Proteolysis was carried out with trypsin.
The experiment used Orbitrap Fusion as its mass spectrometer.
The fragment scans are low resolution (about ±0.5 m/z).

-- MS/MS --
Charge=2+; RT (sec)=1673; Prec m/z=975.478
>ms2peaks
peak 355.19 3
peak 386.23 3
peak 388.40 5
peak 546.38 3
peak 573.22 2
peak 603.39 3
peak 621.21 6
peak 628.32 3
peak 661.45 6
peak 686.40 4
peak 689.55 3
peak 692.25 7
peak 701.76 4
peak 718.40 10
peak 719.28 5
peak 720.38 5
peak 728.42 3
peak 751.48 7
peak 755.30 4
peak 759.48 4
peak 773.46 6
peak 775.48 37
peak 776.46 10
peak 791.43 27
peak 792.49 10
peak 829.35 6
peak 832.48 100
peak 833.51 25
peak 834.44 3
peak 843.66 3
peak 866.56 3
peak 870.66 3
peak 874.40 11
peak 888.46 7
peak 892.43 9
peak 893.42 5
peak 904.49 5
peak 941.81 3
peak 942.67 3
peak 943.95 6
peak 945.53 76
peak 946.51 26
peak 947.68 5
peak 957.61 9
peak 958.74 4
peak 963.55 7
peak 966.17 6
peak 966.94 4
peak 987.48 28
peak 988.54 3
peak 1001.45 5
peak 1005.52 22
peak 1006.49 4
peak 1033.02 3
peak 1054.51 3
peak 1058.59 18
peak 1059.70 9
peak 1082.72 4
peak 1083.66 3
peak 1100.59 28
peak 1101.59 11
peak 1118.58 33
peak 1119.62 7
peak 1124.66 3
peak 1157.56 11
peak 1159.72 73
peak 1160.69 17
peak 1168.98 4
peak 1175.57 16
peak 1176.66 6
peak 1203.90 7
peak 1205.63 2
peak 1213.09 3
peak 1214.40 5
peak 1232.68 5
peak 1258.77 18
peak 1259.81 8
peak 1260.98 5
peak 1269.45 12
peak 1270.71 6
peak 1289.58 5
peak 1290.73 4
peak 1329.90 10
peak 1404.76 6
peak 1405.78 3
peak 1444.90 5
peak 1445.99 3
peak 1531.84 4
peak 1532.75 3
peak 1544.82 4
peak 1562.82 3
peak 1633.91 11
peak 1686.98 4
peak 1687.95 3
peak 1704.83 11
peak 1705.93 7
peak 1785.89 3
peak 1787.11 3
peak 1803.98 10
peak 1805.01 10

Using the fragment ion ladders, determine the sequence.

Precursor (2+) at m/z 975.478: neutral mass 1948.941 Da.

y series, read from the C-terminus, starting from water plus a proton (19.018):
y? 388.40: +369.38 = a stretch of undetermined residues
y? 546.38: +157.98 = tentatively A + S, or G + T, order unknown
y? 661.45: +115.07 = D
y? 718.40: +56.95 = G
y? 775.48: +57.08 = G
y? 832.48: +57.00 = G
y? 945.53: +113.05 = L/I
y? 1058.59: +113.06 = L/I
y? 1159.72: +101.13 = T
y? 1258.77: +99.05 = V
y? 1329.90: +71.13 = A
y? 1444.90: +115.00 = D
y? 1531.84: +86.94 = S
Remainder from the last y ion to MH+: 418.11 = a stretch of undetermined residues

b series, N-terminal end first, starting from the mass of a proton (1.007):
b? 621.21: +620.20 = a stretch of undetermined residues
b? 692.25: +71.04 = A
b? 791.43: +99.18 = V
b? 892.43: +101.00 = T
b? 1005.52: +113.09 = L/I
b? 1118.58: +113.06 = L/I
b? 1175.57: +56.99 = G
b? 1232.68: +57.11 = G
b? 1289.58: +56.90 = G
b? 1404.76: +115.18 = D
b? 1562.82: +158.06 = tentatively A + S, or G + T, order unknown
b? 1633.91: +71.09 = A
b? 1704.83: +70.92 = A
b? 1803.98: +99.15 = V
MH+ - H2O - last b ion: 127.96 = K/Q

From these steps alone: <gap 418.11>SDAVTLLGGGD<gap 158.06>AAV(K/Q). L stands for leucine or isoleucine, which have the same mass.

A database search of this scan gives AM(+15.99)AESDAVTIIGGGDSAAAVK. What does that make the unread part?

- AM(+15.99)AE: calculated 418.152, observed 418.11
- SA: calculated 158.069, observed 158.06
Calculated mass 1948.941 Da; observed 1948.941 Da.

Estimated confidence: almost certain
Assignments: 388.40 -> y4; 546.38 -> y6; 603.39 -> b6-H2O; 621.21 -> b6; 661.45 -> y7; 692.25 -> b7; 718.40 -> y8; 719.28 -> y8 isotope; 773.46 -> b8-H2O; 775.48 -> y9; 776.46 -> y9 isotope; 791.43 -> b8; 792.49 -> b8 isotope; 832.48 -> y10; 833.51 -> y10 isotope; 866.56 -> y19(2+); 874.40 -> b9-H2O; 892.43 -> b9; 893.42 -> b9 isotope; 945.53 -> y11; 946.51 -> y11 isotope; 987.48 -> b10-H2O; 988.54 -> b10-H2O isotope; 1005.52 -> b10; 1006.49 -> b10 isotope; 1058.59 -> y12; 1059.70 -> y12 isotope; 1100.59 -> b11-H2O; 1101.59 -> b11-H2O isotope; 1118.58 -> b11; 1119.62 -> b11 isotope; 1157.56 -> b12-H2O; 1159.72 -> y13; 1160.69 -> y13 isotope; 1175.57 -> b12; 1176.66 -> b12 isotope; 1232.68 -> b13; 1258.77 -> y14; 1259.81 -> y14 isotope; 1289.58 -> b14; 1290.73 -> b14 isotope; 1329.90 -> y15; 1404.76 -> b15; 1405.78 -> b15 isotope; 1444.90 -> y16; 1445.99 -> y16 isotope; 1531.84 -> y17; 1532.75 -> y17 isotope; 1544.82 -> b17-H2O; 1562.82 -> b17; 1633.91 -> b18; 1704.83 -> b19; 1705.93 -> b19 isotope; 1785.89 -> b20-H2O; 1803.98 -> b20; 1805.01 -> b20 isotope